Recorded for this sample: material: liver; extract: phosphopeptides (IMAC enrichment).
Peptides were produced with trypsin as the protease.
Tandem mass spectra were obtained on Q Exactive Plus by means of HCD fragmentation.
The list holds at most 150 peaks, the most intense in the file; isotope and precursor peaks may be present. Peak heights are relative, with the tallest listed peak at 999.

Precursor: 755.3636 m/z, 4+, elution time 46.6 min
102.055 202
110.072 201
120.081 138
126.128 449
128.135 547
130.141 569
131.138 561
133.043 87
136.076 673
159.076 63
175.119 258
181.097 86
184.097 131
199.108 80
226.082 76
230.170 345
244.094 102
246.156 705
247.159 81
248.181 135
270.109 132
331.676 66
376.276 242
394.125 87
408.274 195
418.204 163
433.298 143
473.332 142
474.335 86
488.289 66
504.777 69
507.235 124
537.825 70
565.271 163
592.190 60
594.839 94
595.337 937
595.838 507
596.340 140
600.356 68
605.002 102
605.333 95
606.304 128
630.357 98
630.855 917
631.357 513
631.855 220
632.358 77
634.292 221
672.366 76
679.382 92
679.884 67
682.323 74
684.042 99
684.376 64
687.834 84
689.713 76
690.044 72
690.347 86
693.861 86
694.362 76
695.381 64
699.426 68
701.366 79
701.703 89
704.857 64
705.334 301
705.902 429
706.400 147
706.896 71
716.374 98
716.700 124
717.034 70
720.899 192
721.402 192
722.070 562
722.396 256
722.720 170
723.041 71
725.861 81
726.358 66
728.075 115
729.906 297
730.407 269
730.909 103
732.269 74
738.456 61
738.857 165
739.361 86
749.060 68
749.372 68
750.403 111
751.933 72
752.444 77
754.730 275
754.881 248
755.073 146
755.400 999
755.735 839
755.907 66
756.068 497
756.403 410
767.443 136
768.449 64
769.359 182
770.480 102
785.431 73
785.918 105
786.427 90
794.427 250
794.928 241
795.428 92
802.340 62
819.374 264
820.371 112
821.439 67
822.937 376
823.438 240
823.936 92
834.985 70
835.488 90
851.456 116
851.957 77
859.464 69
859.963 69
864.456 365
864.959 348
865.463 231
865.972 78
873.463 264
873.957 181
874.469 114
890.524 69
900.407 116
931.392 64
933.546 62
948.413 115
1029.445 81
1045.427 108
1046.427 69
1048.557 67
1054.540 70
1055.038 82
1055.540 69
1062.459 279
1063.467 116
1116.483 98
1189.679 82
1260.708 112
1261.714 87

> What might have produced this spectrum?
#1 [TMT6plex]-IK[TMT6plex]DC[Carbamidomethyl]VDAPTEGTLNENAS[Phospho]FGDAR, 0.99

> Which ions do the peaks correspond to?
102.055: E immonium
120.081: F immonium
126.128: tag reporter
128.135: tag reporter
130.141: tag reporter
131.138: tag reporter
133.043: C(cam) immonium
159.076: internal GT
175.119: y1
181.097: y3^2
199.108: internal PT
226.082: internal NE-H2O
230.170: tag ion
244.094: internal NE
246.156: y2
247.159: y2 M+1
408.274: b3^2
418.204: y4
488.289: b4^2
537.825: b5^2
565.271: y5
595.337: b6^2
595.838: b6^2 M+1
596.340: b6^2 M+2
630.855: b7^2
631.357: b7^2 M+1
631.855: b7^2 M+2
632.358: b7^2 M+3
634.292: y6-H3PO4
679.382: b8^2
679.884: b8^2 M+1
705.334: y7-H3PO4
720.899: b9-H2O^2
721.402: b9-H2O^2 M+1
729.906: b9^2
730.407: b9^2 M+1
730.909: b9^2 M+2
732.269: y6
785.918: b10-NH3^2
786.427: b10-NH3^2 M+1
794.427: b10^2
794.928: b10^2 M+1
795.428: b10^2 M+2
819.374: y8-H3PO4
820.371: y8-H3PO4 M+1
822.937: b11^2
823.438: b11^2 M+1
823.936: b11^2 M+2
864.456: b12-H2O^2
864.959: b12-H2O^2 M+1
865.463: b12-H2O^2 M+2
865.972: b12-H2O^2 M+3
873.463: b12^2
873.957: b12^2 M+1
948.413: y9-H3PO4
1062.459: y10-H3PO4
1063.467: y10-H3PO4 M+1
1260.708: b7
1261.714: b7 M+1

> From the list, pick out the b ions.
b3, b4, b5, b6, b7, b8, b9, b10, b11 and b12.

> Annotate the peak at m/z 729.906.
The ion observed at m/z 729.906 is b9^2. It represents the first 9 residues (IKDCVDAPT), charge 2+.